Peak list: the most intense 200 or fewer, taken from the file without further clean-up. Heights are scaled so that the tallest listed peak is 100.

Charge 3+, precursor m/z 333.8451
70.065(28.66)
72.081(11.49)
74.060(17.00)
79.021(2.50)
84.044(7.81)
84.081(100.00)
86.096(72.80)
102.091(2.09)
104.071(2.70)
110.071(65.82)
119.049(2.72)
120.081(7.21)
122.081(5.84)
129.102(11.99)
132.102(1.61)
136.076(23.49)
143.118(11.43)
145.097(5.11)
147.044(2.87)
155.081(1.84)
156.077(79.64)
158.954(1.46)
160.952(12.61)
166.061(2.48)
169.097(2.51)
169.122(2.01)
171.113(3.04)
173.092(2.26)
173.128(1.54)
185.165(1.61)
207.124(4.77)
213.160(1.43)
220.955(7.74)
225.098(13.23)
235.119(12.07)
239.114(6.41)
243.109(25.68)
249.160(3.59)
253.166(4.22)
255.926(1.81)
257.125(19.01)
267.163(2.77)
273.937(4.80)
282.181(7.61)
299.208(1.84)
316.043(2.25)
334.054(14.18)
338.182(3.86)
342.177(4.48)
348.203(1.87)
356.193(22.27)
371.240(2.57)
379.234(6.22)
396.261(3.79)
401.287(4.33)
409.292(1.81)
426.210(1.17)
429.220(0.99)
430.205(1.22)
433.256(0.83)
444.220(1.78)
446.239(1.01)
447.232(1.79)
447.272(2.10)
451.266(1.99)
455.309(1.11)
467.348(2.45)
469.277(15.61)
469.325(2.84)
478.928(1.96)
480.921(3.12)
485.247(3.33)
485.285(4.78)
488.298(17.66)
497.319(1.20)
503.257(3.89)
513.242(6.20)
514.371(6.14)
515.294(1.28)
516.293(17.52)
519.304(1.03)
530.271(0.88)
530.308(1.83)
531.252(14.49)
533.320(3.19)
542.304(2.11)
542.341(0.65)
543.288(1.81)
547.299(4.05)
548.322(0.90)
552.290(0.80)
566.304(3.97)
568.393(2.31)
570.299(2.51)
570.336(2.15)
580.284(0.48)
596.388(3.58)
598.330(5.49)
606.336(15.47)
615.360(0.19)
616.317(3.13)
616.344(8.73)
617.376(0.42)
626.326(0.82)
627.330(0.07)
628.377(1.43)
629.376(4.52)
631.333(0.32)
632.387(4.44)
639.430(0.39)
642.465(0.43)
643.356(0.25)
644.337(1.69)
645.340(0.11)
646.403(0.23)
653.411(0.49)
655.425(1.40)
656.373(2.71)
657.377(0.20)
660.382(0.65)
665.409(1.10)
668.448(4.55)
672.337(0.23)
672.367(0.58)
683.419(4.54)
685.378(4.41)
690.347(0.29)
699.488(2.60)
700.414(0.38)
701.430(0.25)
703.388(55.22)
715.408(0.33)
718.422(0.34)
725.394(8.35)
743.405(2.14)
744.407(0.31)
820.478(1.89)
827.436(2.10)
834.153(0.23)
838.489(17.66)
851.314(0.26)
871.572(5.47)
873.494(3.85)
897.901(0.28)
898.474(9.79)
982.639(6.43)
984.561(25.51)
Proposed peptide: TARDSILSH (99%)
Mods: none
Molecular formula: C41H70N14O15
Monoisotopic mass: 998.5145 Da
Bond coverage: 7 of 8
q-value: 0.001
From protein: Caspase recruitment domain-containing protein 6 (CARD6, Q9BX69)
Location: 339-347
Protein's organism: Homo sapiens
Assigned peaks: 74.060 -> a1, 86.096 -> Imm-L/I, 110.071 -> Imm-H, 145.097 -> a2, 155.081 -> b2-H2O, 156.077 -> y1, 173.092 -> b2, 225.098 -> y2-H2O, 243.109 -> y2, 257.125 -> b5-H2O²⁺, 338.182 -> y3-H2O, 356.193 -> y3, 426.210 -> b4-H2O, 430.205 -> int. ARDS, 444.220 -> b4, 451.266 -> y4-H2O, 469.277 -> y4, 503.257 -> a5, 513.242 -> b5-H2O, 531.252 -> b5, 616.344 -> a6, 626.326 -> b6-H2O, 627.330 -> b6-H2O iso1, 644.337 -> b6, 645.340 -> b6 iso1, 827.436 -> y7, 898.474 -> y8

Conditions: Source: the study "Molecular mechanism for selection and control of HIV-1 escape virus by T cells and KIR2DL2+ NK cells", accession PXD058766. The study's record names Homo sapiens and Human immunodeficiency virus 1. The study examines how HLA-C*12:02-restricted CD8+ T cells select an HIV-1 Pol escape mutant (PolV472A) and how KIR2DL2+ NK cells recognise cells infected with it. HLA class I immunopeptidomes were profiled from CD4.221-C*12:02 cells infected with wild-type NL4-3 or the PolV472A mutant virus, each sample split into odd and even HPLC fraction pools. Conditions of this sample: strain: CD4.221-C*12:02; material: B lymphoblastoid cells; treatment: HIV-1 NL4-3 PolV472A infection; genotype: virus Pol V472A mutant; time: 3 days post infection; extract: HLA class I peptides (W6/32 immunoprecipitation); fraction: even fraction pool. The peptides under study were measured in the absence of a protease digestion step. Instrument | Q Exactive HF.